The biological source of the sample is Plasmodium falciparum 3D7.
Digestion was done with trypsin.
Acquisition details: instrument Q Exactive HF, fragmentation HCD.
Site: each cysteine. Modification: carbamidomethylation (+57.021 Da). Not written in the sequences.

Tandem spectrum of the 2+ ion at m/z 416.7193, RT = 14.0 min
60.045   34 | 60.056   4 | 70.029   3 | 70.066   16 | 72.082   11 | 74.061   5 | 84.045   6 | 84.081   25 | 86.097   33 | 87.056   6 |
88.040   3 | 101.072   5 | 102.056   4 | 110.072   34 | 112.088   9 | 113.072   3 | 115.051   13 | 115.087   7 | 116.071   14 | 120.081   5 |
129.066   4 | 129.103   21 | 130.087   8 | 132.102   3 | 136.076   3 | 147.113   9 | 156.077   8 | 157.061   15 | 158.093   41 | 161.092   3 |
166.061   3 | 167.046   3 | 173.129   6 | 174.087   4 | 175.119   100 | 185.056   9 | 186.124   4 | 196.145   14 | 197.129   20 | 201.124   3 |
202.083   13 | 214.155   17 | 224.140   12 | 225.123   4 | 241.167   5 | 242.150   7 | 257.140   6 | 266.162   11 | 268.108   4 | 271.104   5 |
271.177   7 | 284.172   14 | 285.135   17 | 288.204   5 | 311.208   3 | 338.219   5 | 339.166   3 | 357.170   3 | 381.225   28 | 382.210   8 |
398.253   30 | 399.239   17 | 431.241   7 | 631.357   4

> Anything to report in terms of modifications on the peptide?
Modifications to report: none.

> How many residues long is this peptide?
It has 7 residues.

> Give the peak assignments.
- y1, 147.113
- y2, 284.172
- y3, 431.241
- y5, 631.357
- b2, 202.083
- y1-H2O, 129.103
- y1-NH3, 130.087
- y2-H2O, 266.162
- b2-NH3, 185.056
- b3-H2O, 271.104
- a1, 60.045
- a2, 174.087
- immonium K-NH3, 84.081
- immonium L/I, 86.097
- immonium N, 87.056
- immonium H, 110.072
- immonium F, 120.081

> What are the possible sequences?
SNSIFHK
Confidence in the match: strong

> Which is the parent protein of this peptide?
Novel putative transporter 1, putative (PF3D7_0104800, Q8I291), residues 2 to 8 (other genes whose proteins hold it: 1).